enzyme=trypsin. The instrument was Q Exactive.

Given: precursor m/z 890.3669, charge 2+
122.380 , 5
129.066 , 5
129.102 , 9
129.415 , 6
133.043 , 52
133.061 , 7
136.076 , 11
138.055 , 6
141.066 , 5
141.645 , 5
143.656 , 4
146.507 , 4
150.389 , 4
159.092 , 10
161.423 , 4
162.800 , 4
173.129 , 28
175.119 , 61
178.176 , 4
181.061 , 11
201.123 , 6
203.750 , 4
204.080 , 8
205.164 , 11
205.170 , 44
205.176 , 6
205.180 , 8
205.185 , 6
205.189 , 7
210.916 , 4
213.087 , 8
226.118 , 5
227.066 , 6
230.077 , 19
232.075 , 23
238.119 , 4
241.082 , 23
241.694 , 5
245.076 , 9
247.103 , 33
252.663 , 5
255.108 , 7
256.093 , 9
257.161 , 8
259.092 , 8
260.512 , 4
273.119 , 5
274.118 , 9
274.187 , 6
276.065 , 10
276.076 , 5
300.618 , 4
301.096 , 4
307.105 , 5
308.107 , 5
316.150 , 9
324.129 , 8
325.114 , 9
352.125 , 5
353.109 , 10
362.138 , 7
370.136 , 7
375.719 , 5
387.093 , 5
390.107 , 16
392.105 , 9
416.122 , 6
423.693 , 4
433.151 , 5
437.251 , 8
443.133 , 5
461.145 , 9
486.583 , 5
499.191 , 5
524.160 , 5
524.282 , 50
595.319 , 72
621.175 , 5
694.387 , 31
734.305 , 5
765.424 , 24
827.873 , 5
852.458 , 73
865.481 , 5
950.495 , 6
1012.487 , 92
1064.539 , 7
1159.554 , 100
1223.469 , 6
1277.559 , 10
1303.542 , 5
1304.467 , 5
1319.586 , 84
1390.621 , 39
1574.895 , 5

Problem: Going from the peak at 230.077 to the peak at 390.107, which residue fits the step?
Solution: The peaks are 160.030 apart, matching cysteine (C) with carbamidomethylation with residue mass 160.031.

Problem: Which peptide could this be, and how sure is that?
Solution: GGDC(cam)AC(cam)FC(cam)SAVASYVR
Estimated probability: 0.99
Not ruled out: none close

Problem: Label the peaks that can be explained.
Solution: {"imm(C(cam))": 133.04, "imm(Y)": 136.08, "y1": 175.12, "int(C(cam)A-CO)": 204.08, "b3": 230.08, "int(C(cam)A)": 232.08, "y2-NH3": 257.16, "y2": 274.19, "int(DC(cam))": 276.07, "int(C(cam)F)": 308.11, "b4": 390.11, "int(C(cam)AC(cam))": 392.11, "a5": 433.15, "y3": 437.25, "b5-H2O": 443.13, "b5": 461.15, "y4": 524.28, "y5": 595.32, "b6": 621.18, "y6": 694.39, "y7": 765.42, "y8": 852.46, "y9": 1012.49, "y10": 1159.55, "y11": 1319.59, "y12": 1390.62}

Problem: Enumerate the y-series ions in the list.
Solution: y1, y2, y3, y4, y5, y6, y7, y8, y9, y10, y11 and y12.

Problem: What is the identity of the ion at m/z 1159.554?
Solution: The peak at m/z 1159.554 is the ion y10, which here means the last 10 residues (FCSAVASYVR), charge 1+.

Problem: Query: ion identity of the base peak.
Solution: The peak at m/z 1159.554 comes from y10, that is, the last 10 residues (FCSAVASYVR), charge 1+.